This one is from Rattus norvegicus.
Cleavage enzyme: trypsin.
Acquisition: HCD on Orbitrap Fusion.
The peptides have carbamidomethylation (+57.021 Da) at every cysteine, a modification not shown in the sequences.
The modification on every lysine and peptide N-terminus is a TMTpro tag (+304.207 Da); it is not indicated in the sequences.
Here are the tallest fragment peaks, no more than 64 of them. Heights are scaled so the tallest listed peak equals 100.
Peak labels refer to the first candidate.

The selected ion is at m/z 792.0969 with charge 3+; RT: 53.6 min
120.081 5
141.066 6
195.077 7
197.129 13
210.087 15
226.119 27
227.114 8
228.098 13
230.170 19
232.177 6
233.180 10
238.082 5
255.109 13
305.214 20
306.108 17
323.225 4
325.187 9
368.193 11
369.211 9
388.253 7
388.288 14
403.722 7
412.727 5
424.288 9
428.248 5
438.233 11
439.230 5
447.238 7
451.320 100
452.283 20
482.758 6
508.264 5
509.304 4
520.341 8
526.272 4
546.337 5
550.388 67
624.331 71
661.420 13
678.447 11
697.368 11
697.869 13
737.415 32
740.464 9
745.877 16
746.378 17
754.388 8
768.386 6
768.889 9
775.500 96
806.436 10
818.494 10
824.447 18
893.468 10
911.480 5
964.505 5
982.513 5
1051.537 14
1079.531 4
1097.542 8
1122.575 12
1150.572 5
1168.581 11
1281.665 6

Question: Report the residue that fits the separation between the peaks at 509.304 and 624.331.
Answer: The residue matching the gap of 115.027 is aspartate (D), residue mass 115.027.

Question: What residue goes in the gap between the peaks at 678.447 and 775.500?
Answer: They sit 97.053 apart, and that matches proline (P) (residue mass 97.053).

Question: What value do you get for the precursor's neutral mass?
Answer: Result 2373.269 Da; calc: (m/z − 1.00728) × 3.

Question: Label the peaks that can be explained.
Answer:
y_1 +K: 451.320
y_2 +V: 550.388
y_3 +Q: 678.447
y_4 +P: 775.500
y_4 2+: 388.253
b_1 +F: 452.283
b_2 +G: 509.304
b_3 +D: 624.331
b_4 +L: 737.415
b_5 +S: 824.447
b_6 +S: 911.480
y_3-NH3: 661.420
b_5-H2O: 806.436
b_6-H2O: 893.468
a_1: 424.288
int. PQ: 226.119
int. PQV: 325.187
int. NPQV: 439.230
imm F: 120.081
intact tag: 305.214

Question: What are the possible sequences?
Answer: FGDLSSVSAIM(+15.99)GNPQVK
P(correct): 90%

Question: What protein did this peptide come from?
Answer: Globin a1 (Hbb-b1, Q62669), residues 46 to 62; number of other genes with the same peptide: 2.

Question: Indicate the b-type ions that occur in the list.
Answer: b1, b2, b3, b4, b5 and b6.